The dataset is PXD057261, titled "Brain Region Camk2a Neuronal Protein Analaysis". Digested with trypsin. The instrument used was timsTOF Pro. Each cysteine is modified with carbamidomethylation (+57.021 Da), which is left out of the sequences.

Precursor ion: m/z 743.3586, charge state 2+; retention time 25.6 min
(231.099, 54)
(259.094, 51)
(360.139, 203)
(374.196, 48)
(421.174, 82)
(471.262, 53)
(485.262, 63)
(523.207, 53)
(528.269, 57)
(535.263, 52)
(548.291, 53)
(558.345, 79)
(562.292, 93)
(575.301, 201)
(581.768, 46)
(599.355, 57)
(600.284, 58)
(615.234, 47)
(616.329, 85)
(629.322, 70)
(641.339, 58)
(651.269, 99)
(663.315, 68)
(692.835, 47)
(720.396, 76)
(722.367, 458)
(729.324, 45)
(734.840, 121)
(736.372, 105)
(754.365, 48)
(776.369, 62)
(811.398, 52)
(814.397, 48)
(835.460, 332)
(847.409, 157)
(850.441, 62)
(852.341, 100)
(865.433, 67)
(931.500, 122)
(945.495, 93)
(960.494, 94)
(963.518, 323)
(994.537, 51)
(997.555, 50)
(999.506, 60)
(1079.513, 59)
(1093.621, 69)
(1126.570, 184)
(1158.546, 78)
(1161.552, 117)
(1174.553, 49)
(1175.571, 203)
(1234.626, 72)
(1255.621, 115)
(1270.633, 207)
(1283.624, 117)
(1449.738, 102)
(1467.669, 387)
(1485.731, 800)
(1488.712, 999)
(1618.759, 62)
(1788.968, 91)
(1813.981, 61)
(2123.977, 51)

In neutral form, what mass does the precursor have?
1484.703 Da; that is (m/z − 1.00728) times 2.

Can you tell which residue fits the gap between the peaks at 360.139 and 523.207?
The spacing of 163.068 matches tyrosine (Y), whose residue mass is 163.063.

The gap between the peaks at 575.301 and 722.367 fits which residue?
They sit 147.066 apart, and that matches phenylalanine (F) (residue mass 147.068).

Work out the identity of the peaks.
575.301: y5
722.367: y6 +F
835.460: y7 +L
963.518: y8 +Q
1126.570: y9 +Y
1255.621: y10 +E
692.835: y11^2 +E
231.099: b2 +TE
360.139: b3 +E
523.207: b4 +Y
651.269: b5 +Q
945.495: y8-H2O
734.840: prec-NH3^2
421.174: int EYQ

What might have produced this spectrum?
- TEEYQLFEELGK (confidence 0.99)

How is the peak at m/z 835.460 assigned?
m/z 835.460 corresponds to y7, i.e. the last 7 residues (LFEELGK), charge 1+.

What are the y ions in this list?
y5, y6, y7, y8, y9, y10 and y11.